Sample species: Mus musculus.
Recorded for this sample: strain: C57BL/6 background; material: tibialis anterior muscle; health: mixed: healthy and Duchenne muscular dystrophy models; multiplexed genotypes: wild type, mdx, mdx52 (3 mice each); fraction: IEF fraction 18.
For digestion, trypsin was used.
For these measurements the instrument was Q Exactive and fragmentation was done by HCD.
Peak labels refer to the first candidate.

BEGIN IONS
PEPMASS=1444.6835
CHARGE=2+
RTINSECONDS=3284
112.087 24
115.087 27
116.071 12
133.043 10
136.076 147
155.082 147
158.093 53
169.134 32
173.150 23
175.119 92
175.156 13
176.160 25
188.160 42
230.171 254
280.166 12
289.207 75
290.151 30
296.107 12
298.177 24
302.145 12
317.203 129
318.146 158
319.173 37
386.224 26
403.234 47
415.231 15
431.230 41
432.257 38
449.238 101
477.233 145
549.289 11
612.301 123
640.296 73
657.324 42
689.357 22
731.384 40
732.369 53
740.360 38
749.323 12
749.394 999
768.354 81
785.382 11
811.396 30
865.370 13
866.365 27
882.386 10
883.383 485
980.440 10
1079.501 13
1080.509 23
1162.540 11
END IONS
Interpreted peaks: 112.087 [R-NH3 immonium]; 133.043 [C(cam) immonium]; 136.076 [Y immonium]; 155.082 [internal PG]; 158.093 [y1-NH3]; 175.119 [y1]; 230.171 [intact tag]; 280.166 [internal PVT-H2O]; 289.207 [a1]; 298.177 [internal PVT]; 302.145 [y3-NH3]; 317.203 [b1]; 318.146 [internal PGY]; 319.173 [y3]; 415.231 [y4-NH3]; 431.230 [internal PGYI]; 432.257 [y4]; 449.238 [a2]; 477.233 [b2]; 612.301 [a3]; 640.296 [b3]; 731.384 [y7-H2O]; 732.369 [y7-NH3]; 740.360 [a4]; 749.394 [y7]; 768.354 [b4]; 865.370 [b5-H2O]; 866.365 [b5-NH3]; 883.383 [b5]; 980.440 [b6]; 1079.501 [b7]; 1162.540 [b8-H2O]
Proposed peptides:
1) (tmt)-SC(cam)YQDPVTLQLAC(cam)VC(cam)DPGYIGSR	confident
Mods: a TMT 6/10/11-plex tag on the N-terminus, carbamidomethylation on C2, carbamidomethylation on C13 and carbamidomethylation on C15 | Backbone bonds with an ion: 11 of 22 | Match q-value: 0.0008 | Taxon: Mus musculus